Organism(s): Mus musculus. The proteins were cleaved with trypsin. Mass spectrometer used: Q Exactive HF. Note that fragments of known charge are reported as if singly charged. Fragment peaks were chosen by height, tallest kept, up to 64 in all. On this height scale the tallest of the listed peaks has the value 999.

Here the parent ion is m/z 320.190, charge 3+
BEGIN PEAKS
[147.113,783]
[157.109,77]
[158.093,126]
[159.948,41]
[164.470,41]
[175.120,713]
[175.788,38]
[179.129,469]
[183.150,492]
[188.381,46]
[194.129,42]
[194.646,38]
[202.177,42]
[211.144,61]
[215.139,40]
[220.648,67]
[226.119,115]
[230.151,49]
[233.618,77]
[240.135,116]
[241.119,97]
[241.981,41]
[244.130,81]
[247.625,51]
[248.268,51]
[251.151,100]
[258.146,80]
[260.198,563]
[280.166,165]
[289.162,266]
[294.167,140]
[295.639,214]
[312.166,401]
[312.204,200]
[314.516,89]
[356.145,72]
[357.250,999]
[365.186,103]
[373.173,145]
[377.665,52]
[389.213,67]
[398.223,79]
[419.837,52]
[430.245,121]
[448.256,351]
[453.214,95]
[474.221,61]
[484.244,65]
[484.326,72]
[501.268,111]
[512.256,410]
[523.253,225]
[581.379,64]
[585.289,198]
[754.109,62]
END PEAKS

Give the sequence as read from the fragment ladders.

A precursor at m/z 320.190 with charge 3+ means a neutral mass of 957.548 Da.

Reading the y ions from the C-terminus, with water plus a proton (19.018) as the start:
y1 147.113: +128.095 = K
y2 260.198: +113.085 = L/I
y3 357.250: +97.052 = P
Remaining mass between the last y ion and MH+: 601.31 = a gap (residues unknown)

Reading the b ions from the N-terminus, with a proton (1.007) as the start:
b2 258.146: +257.139 = a gap that fits E + K, or R + T (order open)
b3 373.173: +115.027 = D
b4 501.268: +128.095 = K

Joining the ladders at b 501.268 and y 357.250: 101.04 = T

The steps fix {257.139}DKTPLK, where a mass stands for residues that they leave open. Read L as L or I.

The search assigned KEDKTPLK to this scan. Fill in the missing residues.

257.139 Da is KE, whose residues add up to 257.138.
The peptide's calculated mass is 957.549 Da.

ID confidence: 99%
Marked peaks: 147.113 (y1), 260.198 (y2), 357.250 (y3), 179.129 (y3^2), 258.146 (b2), 373.173 (b3), 501.268 (b4), 220.648 (y4-H2O^2), 240.135 (b2-H2O), 241.119 (b2-NH3), 356.145 (b3-NH3), 484.244 (b4-NH3), 585.289 (b5-NH3), 230.151 (a2), 314.516 (p-NH3^3), 183.150 (internal-PL-CO), 211.144 (internal-PL), 244.130 (internal-DK), 474.221 (internal-EDKT)